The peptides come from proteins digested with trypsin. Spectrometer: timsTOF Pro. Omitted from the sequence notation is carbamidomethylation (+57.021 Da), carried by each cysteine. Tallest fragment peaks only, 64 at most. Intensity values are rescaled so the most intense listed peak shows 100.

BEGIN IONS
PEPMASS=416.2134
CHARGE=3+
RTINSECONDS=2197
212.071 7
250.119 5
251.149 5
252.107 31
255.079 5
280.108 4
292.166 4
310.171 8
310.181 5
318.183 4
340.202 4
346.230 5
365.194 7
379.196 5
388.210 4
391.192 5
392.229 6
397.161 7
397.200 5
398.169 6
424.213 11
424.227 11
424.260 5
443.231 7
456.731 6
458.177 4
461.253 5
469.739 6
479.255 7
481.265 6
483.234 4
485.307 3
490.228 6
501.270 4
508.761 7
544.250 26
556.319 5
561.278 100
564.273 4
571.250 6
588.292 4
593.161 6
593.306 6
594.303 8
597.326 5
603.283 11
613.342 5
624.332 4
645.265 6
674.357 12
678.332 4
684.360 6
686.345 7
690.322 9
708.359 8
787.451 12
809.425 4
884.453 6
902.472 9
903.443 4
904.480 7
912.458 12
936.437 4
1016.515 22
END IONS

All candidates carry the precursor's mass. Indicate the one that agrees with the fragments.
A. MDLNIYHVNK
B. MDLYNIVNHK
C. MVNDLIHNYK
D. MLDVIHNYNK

C - MVNDLIHNYK. Matched b and y fragment ions: 0 for A, 0 for B, 9 for C and 1 for D.

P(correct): 0.99
Labelled peaks:
- y4, 561.278
- internal HN, 252.107
- y4-NH3, 544.250
- y8, 1016.515
- y5, 674.357
- y6, 787.451
- y3, 424.213
- y7, 902.472
- b6, 686.345
- internal IHN, 365.194
- y8^2+, 508.761
- y7-NH3^2+, 443.231
- y7-H2O, 884.453
- internal IH, 251.149
- y2, 310.181
- y2-H2O, 292.166